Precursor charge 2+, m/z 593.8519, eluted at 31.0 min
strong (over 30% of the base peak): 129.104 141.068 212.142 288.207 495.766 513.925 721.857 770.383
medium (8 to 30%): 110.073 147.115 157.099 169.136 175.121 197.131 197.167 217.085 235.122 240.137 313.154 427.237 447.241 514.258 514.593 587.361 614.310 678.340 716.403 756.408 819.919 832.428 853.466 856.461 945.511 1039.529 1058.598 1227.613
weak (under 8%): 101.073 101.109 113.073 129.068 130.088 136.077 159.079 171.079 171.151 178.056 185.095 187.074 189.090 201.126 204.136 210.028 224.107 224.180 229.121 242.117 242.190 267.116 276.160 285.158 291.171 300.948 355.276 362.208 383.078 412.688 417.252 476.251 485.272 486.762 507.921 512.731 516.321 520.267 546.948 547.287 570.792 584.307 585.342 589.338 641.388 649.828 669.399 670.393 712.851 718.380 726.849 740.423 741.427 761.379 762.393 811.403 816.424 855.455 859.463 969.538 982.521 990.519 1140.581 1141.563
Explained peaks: 147.12 = y1; 204.14 = y2; 291.17 = y3; 362.21 = y4; 476.25 = y5; 589.34 = y6; 718.38 = y7; 832.43 = y8; 945.51 = y9; 1058.60 = y10; 242.19 = b2; 355.28 = b3; 129.10 = y1-H2O; 130.09 = y1-NH3; 224.18 = b2-H2O; 101.11 = a1; 585.34 = precursor-NH3 2+
Leading candidate: KIINEINASGK (confidence 90%)
Modified residues: none; Precursor error: +14.7 ppm; Matched intensity: 17%; Backbone bonds with an ion: 10 of 10; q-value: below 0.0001; Stretches of unproven order: none

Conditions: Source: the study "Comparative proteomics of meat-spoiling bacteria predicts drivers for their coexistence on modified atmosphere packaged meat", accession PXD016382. Conditions of this sample: material: bacterial cells; medium: meat simulation medium; time: exponential growth phase. Enzyme: trypsin. These are HCD spectra acquired on Q Exactive HF-X.